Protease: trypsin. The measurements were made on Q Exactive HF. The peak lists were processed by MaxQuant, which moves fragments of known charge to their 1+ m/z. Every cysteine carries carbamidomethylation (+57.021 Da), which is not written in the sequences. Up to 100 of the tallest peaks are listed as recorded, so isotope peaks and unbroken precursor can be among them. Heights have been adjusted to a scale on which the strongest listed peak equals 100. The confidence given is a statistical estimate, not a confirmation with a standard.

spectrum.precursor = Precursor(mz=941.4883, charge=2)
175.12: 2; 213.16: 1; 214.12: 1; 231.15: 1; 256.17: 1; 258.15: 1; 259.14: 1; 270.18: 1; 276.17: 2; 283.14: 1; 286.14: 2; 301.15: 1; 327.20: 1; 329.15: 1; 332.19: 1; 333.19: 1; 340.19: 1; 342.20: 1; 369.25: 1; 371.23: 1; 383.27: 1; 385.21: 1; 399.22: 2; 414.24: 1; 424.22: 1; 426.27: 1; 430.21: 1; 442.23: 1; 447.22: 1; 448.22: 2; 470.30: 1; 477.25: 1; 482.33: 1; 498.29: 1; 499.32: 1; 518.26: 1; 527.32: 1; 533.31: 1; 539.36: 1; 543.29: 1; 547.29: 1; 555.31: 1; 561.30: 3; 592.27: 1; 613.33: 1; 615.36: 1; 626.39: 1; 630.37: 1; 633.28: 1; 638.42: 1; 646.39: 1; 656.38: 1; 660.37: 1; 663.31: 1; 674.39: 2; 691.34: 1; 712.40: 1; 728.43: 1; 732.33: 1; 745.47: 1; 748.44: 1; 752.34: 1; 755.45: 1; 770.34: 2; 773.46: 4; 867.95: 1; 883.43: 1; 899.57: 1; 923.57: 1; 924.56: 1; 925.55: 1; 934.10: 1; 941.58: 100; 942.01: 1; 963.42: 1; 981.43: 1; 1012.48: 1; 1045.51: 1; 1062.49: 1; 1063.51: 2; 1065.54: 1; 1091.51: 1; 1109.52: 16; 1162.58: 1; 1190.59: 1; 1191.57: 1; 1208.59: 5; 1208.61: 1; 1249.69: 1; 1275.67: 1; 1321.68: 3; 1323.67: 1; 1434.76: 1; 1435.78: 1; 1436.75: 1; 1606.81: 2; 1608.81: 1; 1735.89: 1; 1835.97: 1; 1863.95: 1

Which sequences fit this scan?
FKGDIIVPELHDAS[Formyl]GQK - 90%

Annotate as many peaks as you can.
int. IV 213.16, y2-NH3 258.15, b2-NH3 259.14, b2 276.17, int. GDI 286.14, int. KGD 301.15, y3 332.19, b3 333.19, int. PEL 340.19, int. DII 342.20, int. GDII 399.22, int. KGDI 414.24, b4-H2O 430.21, y4 447.22, b4 448.22, int. PELH 477.25, y5 518.26, a5 533.31, b5-H2O 543.29, b5 561.30, int. PELHD 592.27, y6 633.28, a6 646.39, b6-H2O 656.38, int. PELHDA 663.31, b6 674.39, a7 745.47, y7-H2O 752.34, b7-H2O 755.45, y7 770.34, b7 773.46, y16++ 867.95, y8 883.43, y9 1012.48, y10-H2O 1091.51, y10 1109.52, y11-H2O 1190.59, y11-NH3 1191.57, y11 1208.59, b11 1249.69, y12 1321.68, y13 1434.76, y15 1606.81

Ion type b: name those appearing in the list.
b2, b3, b4, b5, b6, b7 and b11.

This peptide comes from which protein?
Pyruvate carboxylase (SMACR_05967, A0A8S8ZUM7), residues 487 to 503.

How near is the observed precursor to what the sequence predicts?
Theoretical m/z 941.4889; mass error -0.6 ppm.